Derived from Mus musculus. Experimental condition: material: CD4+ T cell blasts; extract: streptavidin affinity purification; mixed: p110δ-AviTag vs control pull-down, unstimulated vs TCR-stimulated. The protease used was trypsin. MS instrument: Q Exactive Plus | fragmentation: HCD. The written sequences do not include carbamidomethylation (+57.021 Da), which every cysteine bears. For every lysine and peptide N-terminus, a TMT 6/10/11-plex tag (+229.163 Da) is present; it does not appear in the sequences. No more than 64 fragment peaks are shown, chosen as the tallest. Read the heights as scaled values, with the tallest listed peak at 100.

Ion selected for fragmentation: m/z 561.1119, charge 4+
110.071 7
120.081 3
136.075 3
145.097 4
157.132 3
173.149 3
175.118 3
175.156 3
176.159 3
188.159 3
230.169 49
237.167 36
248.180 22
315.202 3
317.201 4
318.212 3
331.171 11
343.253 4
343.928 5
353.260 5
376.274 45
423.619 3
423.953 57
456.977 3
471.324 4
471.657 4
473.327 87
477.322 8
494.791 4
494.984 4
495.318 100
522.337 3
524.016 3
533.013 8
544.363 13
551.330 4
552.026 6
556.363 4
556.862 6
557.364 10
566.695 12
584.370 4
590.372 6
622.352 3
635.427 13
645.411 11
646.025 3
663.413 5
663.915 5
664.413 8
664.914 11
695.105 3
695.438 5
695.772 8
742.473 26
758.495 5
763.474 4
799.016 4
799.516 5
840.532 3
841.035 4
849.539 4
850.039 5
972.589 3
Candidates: {"LKKPDVDITAPK": 0.99}
Modified residues: only the fixed ones
Precursor mass error: -4.2 ppm
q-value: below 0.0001
Species: Mus musculus
Measured neutral mass: 2240.418 Da
Order not fixed by the main ion series: P4-D5
Fragment assignments:
  230.169 intact tag
  237.167 y2++
  343.253 b1
  353.260 b3+++
  376.274 y1
  423.953 b5+++
  456.977 b6+++
  473.327 y2
  495.318 b7+++
  533.013 b8+++
  544.363 y3
  566.695 b9+++
  590.372 b10+++
  635.427 b5++
  645.411 y4
  742.473 b7++
  758.495 y5
  799.016 b8++
  799.516 b8++ isotope
  840.532 b9-H2O++
  841.035 b9-H2O++ isotope
  849.539 b9++
  850.039 b9++ isotope
  972.589 y7